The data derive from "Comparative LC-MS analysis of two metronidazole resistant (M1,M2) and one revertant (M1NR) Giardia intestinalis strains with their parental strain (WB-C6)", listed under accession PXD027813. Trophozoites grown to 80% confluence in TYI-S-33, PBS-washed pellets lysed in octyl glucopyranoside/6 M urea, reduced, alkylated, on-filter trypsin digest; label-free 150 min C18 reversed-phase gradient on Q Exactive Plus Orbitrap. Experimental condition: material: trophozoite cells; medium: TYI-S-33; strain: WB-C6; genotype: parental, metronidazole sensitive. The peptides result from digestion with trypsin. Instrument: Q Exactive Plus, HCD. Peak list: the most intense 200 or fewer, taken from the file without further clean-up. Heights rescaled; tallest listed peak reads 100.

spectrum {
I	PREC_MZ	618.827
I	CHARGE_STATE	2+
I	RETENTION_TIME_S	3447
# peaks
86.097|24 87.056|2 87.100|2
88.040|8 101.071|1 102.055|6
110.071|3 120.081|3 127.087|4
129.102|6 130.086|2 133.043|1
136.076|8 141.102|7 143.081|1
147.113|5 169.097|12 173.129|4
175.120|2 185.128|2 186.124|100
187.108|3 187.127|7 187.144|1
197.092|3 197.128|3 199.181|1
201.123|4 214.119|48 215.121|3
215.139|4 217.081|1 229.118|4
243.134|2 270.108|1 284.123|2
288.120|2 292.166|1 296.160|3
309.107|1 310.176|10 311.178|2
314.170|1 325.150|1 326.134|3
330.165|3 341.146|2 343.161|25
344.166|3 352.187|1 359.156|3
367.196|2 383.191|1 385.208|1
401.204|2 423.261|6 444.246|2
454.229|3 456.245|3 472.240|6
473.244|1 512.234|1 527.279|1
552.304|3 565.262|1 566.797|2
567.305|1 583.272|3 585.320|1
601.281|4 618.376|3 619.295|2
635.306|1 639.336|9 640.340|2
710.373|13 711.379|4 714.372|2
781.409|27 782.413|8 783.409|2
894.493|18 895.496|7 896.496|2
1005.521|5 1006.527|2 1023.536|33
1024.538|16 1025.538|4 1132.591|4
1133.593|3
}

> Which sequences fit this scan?
NVEIAASEIYK (0.99)

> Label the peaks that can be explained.
186.12 -> a2+, 214.12 -> b2+, 1023.54 -> y9+, 781.41 -> y7+, 343.16 -> b3+, 86.10 -> L/I immonium, 894.49 -> y8+, 1024.54 -> y9+ iso1, 710.37 -> y6+, 310.18 -> y2+, 639.34 -> y5+, 782.41 -> y7+ iso1, 136.08 -> Y immonium, 895.50 -> y8+ iso1, 187.13 -> a2+ iso1, 102.06 -> E immonium, 423.26 -> y3+, 129.10 -> y1-H2O+, 147.11 -> y1+, 1005.52 -> y9-H2O+, 229.12 -> VE internal, 215.14 -> EI-CO internal, 201.12 -> VE-CO internal, 1025.54 -> y9+ iso2, 711.38 -> y6+ iso1, 359.16 -> AASE internal, 215.12 -> b2+ iso1, 197.09 -> b2-NH3+, 344.17 -> b3+ iso1, 326.13 -> b3-NH3+, 552.30 -> y4+, 330.17 -> SEI internal, 456.25 -> b4+, 296.16 -> EIA-H2O internal, 1006.53 -> y9-H2O+ iso1, 401.20 -> ASEI internal, 87.06 -> a1+, 640.34 -> y5+ iso1, 288.12 -> ASE internal, 896.50 -> y8+ iso2, 783.41 -> y7+ iso2, 185.13 -> IA internal, 243.13 -> EI internal, 311.18 -> y2+ iso1, 130.09 -> y1-NH3+, 87.10 -> L/I immonium iso1, 385.21 -> EIAA internal, 314.17 -> EIA internal, 527.28 -> b5+, 270.11 -> ASE-H2O internal, 292.17 -> y2-H2O+, 143.08 -> AA internal, 217.08 -> SE internal, 325.15 -> b3-H2O+